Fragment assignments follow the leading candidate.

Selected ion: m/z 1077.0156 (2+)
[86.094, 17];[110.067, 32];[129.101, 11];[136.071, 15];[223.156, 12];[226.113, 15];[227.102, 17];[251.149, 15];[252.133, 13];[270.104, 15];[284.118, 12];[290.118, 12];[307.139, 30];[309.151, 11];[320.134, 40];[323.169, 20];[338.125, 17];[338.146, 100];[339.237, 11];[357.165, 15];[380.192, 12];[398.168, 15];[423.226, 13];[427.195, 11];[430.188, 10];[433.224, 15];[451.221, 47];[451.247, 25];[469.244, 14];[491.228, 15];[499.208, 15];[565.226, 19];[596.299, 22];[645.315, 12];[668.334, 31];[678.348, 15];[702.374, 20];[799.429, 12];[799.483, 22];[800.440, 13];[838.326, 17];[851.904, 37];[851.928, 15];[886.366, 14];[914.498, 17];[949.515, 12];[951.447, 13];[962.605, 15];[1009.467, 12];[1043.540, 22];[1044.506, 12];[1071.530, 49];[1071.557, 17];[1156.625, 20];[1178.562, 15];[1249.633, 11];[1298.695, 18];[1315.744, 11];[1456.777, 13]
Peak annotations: L/I immonium = 86.094, y1-18 = 129.101, int(PPG) = 252.133, y2-17 = 290.118, y2 = 307.139, b3-18 = 320.134, int(PPGA) = 323.169, b3 = 338.146, b4-18 = 433.224, b4 = 451.221, y4 = 565.226, y6 = 838.326, y16(2+) = 851.904, y10 = 1178.562
Candidate: EAHLPPGAMAAVGLSWEEC[+57.0215]K (prob. 90%)
Modified residues: carbamidomethylation on C19
Formula: C94H145N25O29S2
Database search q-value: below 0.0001
Taxon: Homo sapiens

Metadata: The biological source of the sample is Homo sapiens. Conditions of this sample: strain: 414C2 induced pluripotent stem cell line; material: cells. The proteins underwent trypsin digestion. Measurements were performed with TripleTOF 5600 as the instrument.